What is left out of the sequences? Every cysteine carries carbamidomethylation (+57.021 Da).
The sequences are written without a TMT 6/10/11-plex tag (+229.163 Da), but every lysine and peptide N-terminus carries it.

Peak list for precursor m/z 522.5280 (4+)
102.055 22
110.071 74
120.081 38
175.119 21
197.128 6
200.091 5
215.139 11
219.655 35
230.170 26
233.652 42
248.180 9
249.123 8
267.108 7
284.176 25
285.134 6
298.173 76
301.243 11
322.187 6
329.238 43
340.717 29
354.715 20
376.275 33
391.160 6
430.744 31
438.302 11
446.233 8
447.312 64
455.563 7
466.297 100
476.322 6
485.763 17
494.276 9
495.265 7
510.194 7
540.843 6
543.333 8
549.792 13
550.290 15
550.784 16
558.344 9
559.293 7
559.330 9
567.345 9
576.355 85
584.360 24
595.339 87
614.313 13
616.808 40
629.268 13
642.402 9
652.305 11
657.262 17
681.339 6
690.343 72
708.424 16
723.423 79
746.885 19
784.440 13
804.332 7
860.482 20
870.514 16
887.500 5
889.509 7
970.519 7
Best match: VHEIFDQEHFEAK
Assignment confidence: 99%
Chemical formula: C90[13C]8H145N21[15N]2O27 | Monoisotopic mass: 2086.0889 Da | Explained intensity: 79% | Bond coverage: 12 of 12 | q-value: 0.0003 | Protein: Adenylosuccinate synthetase (CTHT_0026290, G0S6I0) | Taxon: Chaetomium thermophilum | Neutral mass: 2086.083 Da | Order not shown by the fragments: none
Assigned peaks:
102.055 22 imm(E)
110.071 74 imm(H)
120.081 38 imm(F)
175.119 21 unassigned
197.128 6 unassigned
200.091 5 unassigned
215.139 11 unassigned
219.655 35 unassigned
230.170 26 whole tag
233.652 42 b2++
248.180 9 unassigned
249.123 8 unassigned
267.108 7 int HE
284.176 25 unassigned
285.134 6 int HF
298.173 76 b3++
301.243 11 a1
322.187 6 unassigned
329.238 43 b1
340.717 29 unassigned
354.715 20 b4++
376.275 33 y1
391.160 6 int FDQ
430.744 31 y5++
438.302 11 a2
446.233 8 unassigned
447.312 64 y2
455.563 7 b9+++
466.297 100 b2
476.322 6 unassigned
485.763 17 b6++
494.276 9 unassigned
495.265 7 y6++
510.194 7 int DQEH
540.843 6 unassigned
543.333 8 unassigned
549.792 13 b7++
550.290 15 y7-H2O++
550.784 16 y7-NH3++
558.344 9 y3-H2O
559.293 7 y7++
559.330 9 y3-NH3
567.345 9 a3
576.355 85 y3
584.360 24 unassigned
595.339 87 b3
614.313 13 b8++
616.808 40 y8++
629.268 13 unassigned
642.402 9 unassigned
652.305 11 unassigned
657.262 17 unassigned
681.339 6 y9-H2O++
690.343 72 y9++
708.424 16 b4
723.423 79 y4
746.885 19 y10++
784.440 13 unassigned
804.332 7 unassigned
860.482 20 y5
870.514 16 unassigned
887.500 5 unassigned
889.509 7 unassigned
970.519 7 b6

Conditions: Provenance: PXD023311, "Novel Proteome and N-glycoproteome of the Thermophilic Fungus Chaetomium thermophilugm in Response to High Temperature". Sample from Thermochaetoides thermophila. Conditions of this sample: strain: CGMCC 3.17990; material: mycelium; medium: CCM medium; time: 3 days growth; temperature: 30, 50 and 55 °C mixed in one TMT set; fraction: 11. enzyme=trypsin. Recorded with HCD fragmentation (instrument: Q Exactive Plus).